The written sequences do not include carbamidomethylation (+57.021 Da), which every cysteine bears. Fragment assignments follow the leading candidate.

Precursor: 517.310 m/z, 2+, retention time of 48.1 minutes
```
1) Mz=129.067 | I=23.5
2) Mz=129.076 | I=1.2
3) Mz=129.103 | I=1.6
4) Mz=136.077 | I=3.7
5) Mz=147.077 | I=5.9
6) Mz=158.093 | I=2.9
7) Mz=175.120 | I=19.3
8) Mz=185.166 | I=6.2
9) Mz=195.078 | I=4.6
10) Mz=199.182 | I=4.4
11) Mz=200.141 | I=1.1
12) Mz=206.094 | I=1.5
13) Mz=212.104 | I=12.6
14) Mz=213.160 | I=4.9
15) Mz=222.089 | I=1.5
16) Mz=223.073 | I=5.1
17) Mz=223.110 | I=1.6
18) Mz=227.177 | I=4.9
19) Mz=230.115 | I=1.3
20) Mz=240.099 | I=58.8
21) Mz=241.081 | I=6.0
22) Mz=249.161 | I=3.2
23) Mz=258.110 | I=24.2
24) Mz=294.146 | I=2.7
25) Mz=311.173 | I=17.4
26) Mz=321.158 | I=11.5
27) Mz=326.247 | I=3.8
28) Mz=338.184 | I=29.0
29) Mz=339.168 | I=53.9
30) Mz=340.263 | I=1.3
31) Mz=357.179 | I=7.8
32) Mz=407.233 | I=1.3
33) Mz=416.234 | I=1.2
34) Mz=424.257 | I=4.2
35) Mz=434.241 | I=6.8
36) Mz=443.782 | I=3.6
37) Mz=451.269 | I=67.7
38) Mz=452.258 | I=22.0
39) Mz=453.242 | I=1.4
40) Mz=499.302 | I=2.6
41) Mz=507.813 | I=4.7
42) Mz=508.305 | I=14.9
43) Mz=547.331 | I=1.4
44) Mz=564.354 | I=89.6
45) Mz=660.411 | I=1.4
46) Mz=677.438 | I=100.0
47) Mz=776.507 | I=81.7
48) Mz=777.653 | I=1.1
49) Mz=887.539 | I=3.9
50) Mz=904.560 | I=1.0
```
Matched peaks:
175.120  y1
338.184  y2
451.269  y3
564.354  y4
677.438  y5
776.507  y6
904.560  y7
258.110  b2
357.179  b3
158.093  y1-NH3
321.158  y2-NH3
434.241  y3-NH3
547.331  y4-NH3
660.411  y5-NH3
887.539  y7-NH3
240.099  b2-H2O
241.081  b2-NH3
339.168  b3-H2O
452.258  b4-H2O
230.115  a2
508.305  precursor-H2O^2
185.166  int VL-CO
199.182  int LL-CO
213.160  int VL
227.177  int LL
326.247  int VLL
340.263  int LLL
136.077  imm(Y)
Peptide matches:
1) Q[+0.9840]QVLLLYR | 0.85
2) QQ[+0.9840]VLLLYR | 0.10
Calculated mass: 1032.5968 Da | Explained intensity: 86% | Protein match: LYR motif-containing protein 2 (LYRM2, Q9NU23) | Location: 20-27 | Residues the ladder does not order: none

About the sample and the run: The analysed material came from Homo sapiens. Protease: trypsin. Precursors were fragmented using HCD.